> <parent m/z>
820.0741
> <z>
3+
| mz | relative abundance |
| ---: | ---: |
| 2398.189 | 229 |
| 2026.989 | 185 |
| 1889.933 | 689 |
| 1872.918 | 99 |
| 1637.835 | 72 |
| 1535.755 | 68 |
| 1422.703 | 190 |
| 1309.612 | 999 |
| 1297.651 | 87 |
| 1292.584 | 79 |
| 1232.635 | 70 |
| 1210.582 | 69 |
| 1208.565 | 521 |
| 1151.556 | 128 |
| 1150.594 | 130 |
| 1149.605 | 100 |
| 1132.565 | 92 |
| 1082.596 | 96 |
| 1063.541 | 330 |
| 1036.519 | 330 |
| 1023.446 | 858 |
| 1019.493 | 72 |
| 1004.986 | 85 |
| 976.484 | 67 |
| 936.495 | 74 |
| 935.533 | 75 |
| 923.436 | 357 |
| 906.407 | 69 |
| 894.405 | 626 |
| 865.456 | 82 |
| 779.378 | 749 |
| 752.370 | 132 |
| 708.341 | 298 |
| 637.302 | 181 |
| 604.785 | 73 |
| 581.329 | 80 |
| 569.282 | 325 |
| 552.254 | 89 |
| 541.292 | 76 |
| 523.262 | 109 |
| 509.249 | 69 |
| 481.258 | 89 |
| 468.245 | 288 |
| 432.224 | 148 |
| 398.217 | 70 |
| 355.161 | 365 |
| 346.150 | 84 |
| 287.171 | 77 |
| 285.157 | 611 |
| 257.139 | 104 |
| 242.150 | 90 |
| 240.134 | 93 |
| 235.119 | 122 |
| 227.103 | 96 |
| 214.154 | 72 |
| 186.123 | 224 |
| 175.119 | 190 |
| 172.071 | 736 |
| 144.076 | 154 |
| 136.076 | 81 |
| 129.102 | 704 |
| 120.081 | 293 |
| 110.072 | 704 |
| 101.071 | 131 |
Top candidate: (+43.01)-QLFHPEQLITGKEDAANNYAR [90%]
Modified residues: carbamylation on the N-terminus; Chemical formula: C107H164N32O35; Monoisotopic mass: 2457.2037 Da; Mass error: -1.3 ppm; Explained intensity: 80%; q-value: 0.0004; Measured neutral mass: 2457.200 Da; Order not fixed by the main ion series: P5-Q7, G11-K12, N18-A20
Assigned peaks: 1309.61 y(12) | 1023.45 y(9) | 779.38 y(7) | 172.07 b(1) | 110.07 Imm-H | 1889.93 y(17) | 894.41 y(8) | 285.16 b(2) | 1208.57 y(11) | 355.16 internal-PEQ | 923.44 b(7) | 1036.52 b(8) | 569.28 b(4) | 708.34 y(6) | 120.08 Imm-F | 468.25 internal-PEQL | 186.12 internal-GK | 1422.70 y(13) | 175.12 y(1) | 2026.99 y(18) | 637.30 y(5) | 144.08 a(1) | 432.22 b(3) | 101.07 Imm-Q | 235.12 internal-HP | 523.26 y(4) | 1149.61 b(9) | 1872.92 y(17)-NH3 | 227.10 internal-PE | 242.15 internal-QL | 552.25 b(4)-NH3 | 1004.99 y(18)-H2O²⁺ | 136.08 Imm-Y | 581.33 internal-PEQLI | 1292.58 y(12)-NH3 | 287.17 internal-TGK | 604.79 y(11)²⁺ | 214.15 internal-QL-CO | 1019.49 b(8)-NH3 | 398.22 internal-LFH | 1232.64 b(10)-H2O | 906.41 b(7)-NH3

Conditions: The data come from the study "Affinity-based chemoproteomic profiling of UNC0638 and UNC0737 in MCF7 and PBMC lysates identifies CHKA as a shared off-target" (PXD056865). Organism(s): Homo sapiens. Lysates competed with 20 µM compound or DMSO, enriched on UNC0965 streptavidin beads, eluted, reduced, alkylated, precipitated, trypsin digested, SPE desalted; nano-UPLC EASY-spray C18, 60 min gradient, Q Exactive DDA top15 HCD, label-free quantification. Recorded for this sample: strain: MCF7; material: whole cell lysate; extract: affinity pull-down on immobilised UNC0965 (biotinylated UNC0638). Digest: trypsin. Spectrometer: Q Exactive. The software merged each recognised isotope cluster into one peak at charge 1.